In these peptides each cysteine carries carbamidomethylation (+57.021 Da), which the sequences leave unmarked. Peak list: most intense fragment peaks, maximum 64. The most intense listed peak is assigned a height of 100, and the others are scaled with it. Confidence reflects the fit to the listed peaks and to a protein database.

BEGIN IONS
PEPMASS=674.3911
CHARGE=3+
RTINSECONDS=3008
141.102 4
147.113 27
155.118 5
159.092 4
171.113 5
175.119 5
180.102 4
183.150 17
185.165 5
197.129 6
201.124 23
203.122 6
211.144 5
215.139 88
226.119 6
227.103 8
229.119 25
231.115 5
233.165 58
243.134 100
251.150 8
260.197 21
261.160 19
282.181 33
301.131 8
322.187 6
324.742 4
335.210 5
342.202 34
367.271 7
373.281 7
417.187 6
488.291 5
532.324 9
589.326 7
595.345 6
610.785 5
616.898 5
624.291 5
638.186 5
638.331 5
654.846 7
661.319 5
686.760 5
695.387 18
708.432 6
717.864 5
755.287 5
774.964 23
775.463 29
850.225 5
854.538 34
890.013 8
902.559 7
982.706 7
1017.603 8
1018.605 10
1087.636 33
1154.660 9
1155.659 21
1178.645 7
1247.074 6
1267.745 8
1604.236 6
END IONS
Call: IEVMPLALHYPGVVELLK
Confidence: 99%
Other possibilities: none
Mods: none
Molecular formula: C96H157N21O24S
Calculated mass: 2020.1431 Da
Precursor mass error: +4.1 ppm
Bond coverage: 10 of 17
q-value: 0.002
Taxon: Coprothermobacter proteolyticus
Fragment ions: 147.113 y1, 260.197 y2, 373.281 y3, 854.538 y8, 1017.603 y9, 1154.660 y10, 1267.745 y11, 774.964 y14^2, 890.013 y16^2, 243.134 b2, 342.202 b3, 215.139 a2, 183.150 int(PL-CO), 201.124 int(EV-CO), 203.122 int(VM-CO), 211.144 int(PL), 229.119 int(EV), 231.115 int(VM), 251.150 int(LH), 282.181 int(PLA), 301.131 int(HY), 322.187 int(ALH), 532.324 int(PLALH), 595.345 int(PGVVEL), 695.387 int(PLALHY), 775.463 y14^2 M+1, 1018.605 y9 M+1

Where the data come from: Sample details: organism: SEM1b microbial consortium (Ruminiclostridium thermocellum, Coprothermobacter proteolyticus, Methanothermobacter thermautotrophicus and others); material: cells from culture; medium: spruce cellulose medium; time: 13 h. Cleaved with trypsin. Note that the data were acquired on Q Exactive with HCD fragmentation.